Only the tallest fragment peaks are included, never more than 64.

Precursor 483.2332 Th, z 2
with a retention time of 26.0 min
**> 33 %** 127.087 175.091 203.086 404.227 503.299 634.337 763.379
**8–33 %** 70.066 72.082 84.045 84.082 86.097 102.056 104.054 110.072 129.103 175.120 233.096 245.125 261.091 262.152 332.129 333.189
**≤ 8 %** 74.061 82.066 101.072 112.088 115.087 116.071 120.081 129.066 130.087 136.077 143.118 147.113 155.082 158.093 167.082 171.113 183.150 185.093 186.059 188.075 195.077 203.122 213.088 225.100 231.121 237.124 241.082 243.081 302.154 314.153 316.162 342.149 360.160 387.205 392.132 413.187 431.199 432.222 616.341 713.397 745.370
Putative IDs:
* AMEMVAASR (99%)
Molecular formula: C38H68N12O13S2 | Theoretical neutral mass: 964.4470 Da | Precursor mass error: +5.0 ppm | Explained intensity: 62% | Backbone bonds with an ion: 7 of 8 | Measured neutral mass: 964.452 Da
Fragment annotation: Imm-V = 72.082, Imm-E-H2O = 84.045, Imm-E = 102.056, Imm-M = 104.054, Imm-R-NH3 = 112.088, VA-CO internal = 143.118, y1-NH3 = 158.093, VA internal = 171.113, a2 = 175.091, y1 = 175.120, b2 = 203.086, ME-CO internal = 233.096, ME-H2O internal = 243.081, y2-NH3 = 245.125, ME internal = 261.091, y2 = 262.152, MVA internal = 302.154, y3-NH3 = 316.162, b3 = 332.129, y3 = 333.189, EMV-H2O internal = 342.149, EMV internal = 360.160, MEM internal = 392.132, y4 = 404.227, EMVA internal = 431.199, y5 = 503.299, y6 = 634.337, y7-H2O = 745.370, y7 = 763.379

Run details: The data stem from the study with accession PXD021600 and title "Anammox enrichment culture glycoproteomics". Species listed for the study: Candidatus Kuenenia stuttgartensis and Candidatus Brocadia sapporoensis. Proteins were cut into peptides with trypsin. The measurements used Q Exactive as the mass spectrometer and HCD for fragmentation.